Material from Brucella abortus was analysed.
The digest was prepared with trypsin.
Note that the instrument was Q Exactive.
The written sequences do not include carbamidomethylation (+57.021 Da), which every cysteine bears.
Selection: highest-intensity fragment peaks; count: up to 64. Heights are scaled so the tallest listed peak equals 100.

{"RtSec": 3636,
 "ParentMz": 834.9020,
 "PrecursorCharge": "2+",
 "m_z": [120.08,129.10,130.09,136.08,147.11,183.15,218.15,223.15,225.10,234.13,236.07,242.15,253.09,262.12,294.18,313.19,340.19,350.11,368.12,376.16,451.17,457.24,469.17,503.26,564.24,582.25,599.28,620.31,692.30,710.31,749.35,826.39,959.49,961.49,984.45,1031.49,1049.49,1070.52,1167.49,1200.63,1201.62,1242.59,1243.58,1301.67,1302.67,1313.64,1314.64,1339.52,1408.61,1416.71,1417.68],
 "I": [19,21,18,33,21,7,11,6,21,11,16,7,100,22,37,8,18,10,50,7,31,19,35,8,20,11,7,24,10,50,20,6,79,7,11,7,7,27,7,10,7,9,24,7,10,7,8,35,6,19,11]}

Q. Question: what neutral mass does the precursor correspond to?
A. That works out to 1667.789 Da: (m/z − 1.00728) × 2.

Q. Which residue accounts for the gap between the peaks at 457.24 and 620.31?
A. Gap: 163.07 | Match: tyrosine (Y) | Residue mass: 163.06

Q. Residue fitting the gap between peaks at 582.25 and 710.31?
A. The match is glutamine (Q): gap 128.06, residue mass 128.06.

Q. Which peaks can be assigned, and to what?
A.
y1 +K 147.11
y2 +F 294.18
y3 +Y 457.24
y4 +Y 620.31
y5 +E 749.35
y7 +PI 959.49
y9 +LQ 1200.63
y10 +T 1301.67
y11 +D 1416.71
b2 +DH 253.09
b3 +D 368.12
b4 +T 469.17
b5 +L 582.25
b6 +Q 710.31
b9 +PIE 1049.49
y1-H2O 129.10
y1-NH3 130.09
y8-NH3 1070.52
b3-H2O 350.11
b5-H2O 564.24
b6-H2O 692.30
b9-H2O 1031.49
a2 225.10
parent-NH3 2+ 826.39
internal-LQ 242.15
internal-PIE 340.19
Imm-F 120.08
Imm-Y 136.08
y10 iso1 1302.67

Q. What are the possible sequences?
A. DHDTLQPIEYYFK - very high, 99%